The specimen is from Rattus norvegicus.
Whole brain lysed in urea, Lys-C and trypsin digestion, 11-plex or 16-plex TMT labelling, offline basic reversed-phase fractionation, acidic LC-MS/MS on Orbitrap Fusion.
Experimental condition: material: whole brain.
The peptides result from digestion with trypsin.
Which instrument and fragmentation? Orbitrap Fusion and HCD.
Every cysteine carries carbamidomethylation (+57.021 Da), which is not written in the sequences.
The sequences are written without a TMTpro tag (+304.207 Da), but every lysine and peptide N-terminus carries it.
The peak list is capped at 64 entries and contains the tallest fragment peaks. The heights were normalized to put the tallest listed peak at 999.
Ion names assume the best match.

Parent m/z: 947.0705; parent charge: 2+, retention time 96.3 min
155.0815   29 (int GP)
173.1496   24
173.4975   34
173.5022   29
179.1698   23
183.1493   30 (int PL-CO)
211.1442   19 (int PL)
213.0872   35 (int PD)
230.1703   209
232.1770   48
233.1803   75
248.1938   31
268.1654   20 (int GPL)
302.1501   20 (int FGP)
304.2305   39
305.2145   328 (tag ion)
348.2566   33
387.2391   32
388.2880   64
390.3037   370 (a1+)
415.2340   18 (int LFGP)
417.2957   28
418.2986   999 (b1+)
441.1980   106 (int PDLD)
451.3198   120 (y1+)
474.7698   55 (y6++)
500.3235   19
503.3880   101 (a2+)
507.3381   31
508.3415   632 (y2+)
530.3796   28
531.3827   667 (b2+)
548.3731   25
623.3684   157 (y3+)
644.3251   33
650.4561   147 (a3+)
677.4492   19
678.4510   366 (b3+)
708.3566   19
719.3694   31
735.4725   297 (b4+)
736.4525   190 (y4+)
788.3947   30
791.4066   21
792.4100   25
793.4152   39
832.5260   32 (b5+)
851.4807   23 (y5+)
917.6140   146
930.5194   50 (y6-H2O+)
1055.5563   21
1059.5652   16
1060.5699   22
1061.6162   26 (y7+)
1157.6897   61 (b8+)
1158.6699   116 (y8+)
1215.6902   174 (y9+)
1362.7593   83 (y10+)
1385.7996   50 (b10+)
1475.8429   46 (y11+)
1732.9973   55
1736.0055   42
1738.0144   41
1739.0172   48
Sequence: LLFGPLPDLDGK [99%]
Modified residues: only the fixed ones | Calculated mass: 1892.1268 Da | Precursor mass error: -0.2 ppm | Cleavages seen: 11 of 11 | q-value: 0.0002 | Protein's organism: Rattus norvegicus | Order not fixed by the main ion series: none